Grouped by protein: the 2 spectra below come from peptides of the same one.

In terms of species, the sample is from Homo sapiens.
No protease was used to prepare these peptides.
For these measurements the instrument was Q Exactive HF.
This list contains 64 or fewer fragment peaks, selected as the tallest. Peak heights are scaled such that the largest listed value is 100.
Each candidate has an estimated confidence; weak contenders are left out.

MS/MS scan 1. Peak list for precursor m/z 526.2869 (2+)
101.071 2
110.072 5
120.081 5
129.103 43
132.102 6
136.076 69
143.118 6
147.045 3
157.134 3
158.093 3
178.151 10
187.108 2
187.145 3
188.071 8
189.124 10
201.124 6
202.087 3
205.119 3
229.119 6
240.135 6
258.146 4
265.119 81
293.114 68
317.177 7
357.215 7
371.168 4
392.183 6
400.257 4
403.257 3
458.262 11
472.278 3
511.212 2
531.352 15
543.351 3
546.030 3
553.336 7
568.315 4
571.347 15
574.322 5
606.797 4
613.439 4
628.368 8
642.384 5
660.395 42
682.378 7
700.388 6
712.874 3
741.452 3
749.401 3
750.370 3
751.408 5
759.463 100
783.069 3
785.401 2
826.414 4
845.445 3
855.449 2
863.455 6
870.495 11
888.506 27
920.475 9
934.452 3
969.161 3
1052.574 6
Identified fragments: 132.102 (y1); 189.124 (y2); 403.257 (y4); 531.352 (y5); 660.395 (y6); 759.463 (y7); 888.506 (y8); 293.114 (b2); 392.183 (b3); 750.370 (b6); 863.455 (b7); 920.475 (b8); 642.384 (y6-H2O); 741.452 (y7-H2O); 870.495 (y8-H2O); 845.445 (b7-H2O); 265.119 (a2); 201.124 (internal EV-CO); 229.119 (internal EV); 240.135 (internal EK-H2O); 258.146 (internal EK); 357.215 (internal VEK); 400.257 (internal KTLG); 458.262 (internal VEKT); 472.278 (internal EKTL); 136.076 (immonium Y)
Peptide: YEVEKTLGI
Probability: 99%

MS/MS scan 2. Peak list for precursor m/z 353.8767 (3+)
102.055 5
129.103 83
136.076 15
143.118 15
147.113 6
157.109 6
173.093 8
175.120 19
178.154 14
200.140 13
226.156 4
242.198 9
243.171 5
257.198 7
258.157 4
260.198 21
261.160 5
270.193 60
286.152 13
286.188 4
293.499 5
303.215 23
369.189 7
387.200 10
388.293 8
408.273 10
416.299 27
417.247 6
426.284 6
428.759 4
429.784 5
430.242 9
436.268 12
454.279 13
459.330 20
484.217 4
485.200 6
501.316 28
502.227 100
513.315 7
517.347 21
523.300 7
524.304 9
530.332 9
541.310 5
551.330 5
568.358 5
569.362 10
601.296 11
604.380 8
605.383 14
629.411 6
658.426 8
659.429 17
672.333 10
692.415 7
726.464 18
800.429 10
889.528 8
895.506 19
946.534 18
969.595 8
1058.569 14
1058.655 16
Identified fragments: 260.198 (y2); 388.293 (y3); 459.330 (y4); 286.152 (b2); 387.200 (b3); 502.227 (b4); 601.296 (b5); 672.333 (b6); 800.429 (b7); 243.171 (y2-NH3); 369.189 (b3-H2O); 484.217 (b4-H2O); 485.200 (b4-NH3); 258.157 (a2); 102.055 (immonium E)
Peptide: RETDVAKKI
Probability: 99%

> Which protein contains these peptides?
DNA-directed RNA polymerase III subunit RPC1 (POLR3A, O14802).

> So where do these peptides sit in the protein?
RETDVAKKI (7-15), YEVEKTLGI (1252-1260).

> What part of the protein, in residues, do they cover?
1%, that is 18 of 1390 residues.